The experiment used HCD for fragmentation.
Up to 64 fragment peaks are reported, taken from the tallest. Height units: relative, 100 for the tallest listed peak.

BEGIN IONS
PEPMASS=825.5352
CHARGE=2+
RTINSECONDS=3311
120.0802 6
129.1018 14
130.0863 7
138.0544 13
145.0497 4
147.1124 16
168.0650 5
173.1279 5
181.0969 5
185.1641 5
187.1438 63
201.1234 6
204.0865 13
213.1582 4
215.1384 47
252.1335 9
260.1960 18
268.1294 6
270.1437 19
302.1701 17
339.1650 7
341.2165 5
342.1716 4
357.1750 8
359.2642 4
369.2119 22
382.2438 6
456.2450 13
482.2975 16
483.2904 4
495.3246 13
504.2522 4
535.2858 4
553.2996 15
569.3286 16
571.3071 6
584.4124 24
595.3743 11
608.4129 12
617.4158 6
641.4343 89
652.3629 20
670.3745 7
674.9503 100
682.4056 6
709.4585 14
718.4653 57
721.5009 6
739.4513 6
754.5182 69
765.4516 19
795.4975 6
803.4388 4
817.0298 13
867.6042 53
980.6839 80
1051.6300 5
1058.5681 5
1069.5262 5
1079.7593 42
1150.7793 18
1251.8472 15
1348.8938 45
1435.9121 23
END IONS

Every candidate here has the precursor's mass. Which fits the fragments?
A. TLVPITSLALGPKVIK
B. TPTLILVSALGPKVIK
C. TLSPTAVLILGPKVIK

C, peptide TLSPTAVLILGPKVIK. Count of matched b and y ions: 9 for A, 6 for B and 19 for C.

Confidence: 0.99
Explained peaks:
129.10  y1-H2O
130.09  y1-NH3
147.11  y1
173.13  internal LS-CO
185.16  internal VL-CO
187.14  a2
201.12  internal LS
213.16  internal VL
215.14  b2
252.13  internal PTA-H2O
260.20  y2
270.14  internal PTA
302.17  b3
357.18  internal SPTA
359.26  y3
369.21  internal PTAV
382.24  internal GPKV
482.30  internal PTAVL
553.30  b6-H2O
571.31  b6
584.41  y5
617.42  y12-H2O++
641.43  y6
652.36  b7-H2O
670.37  b7
674.95  y13++
709.46  y14-H2O++
718.47  y14++
754.52  y7
765.45  b8-H2O
867.60  y8
980.68  y9
1079.76  y10
1150.78  y11
1251.85  y12
1348.89  y13
1435.91  y14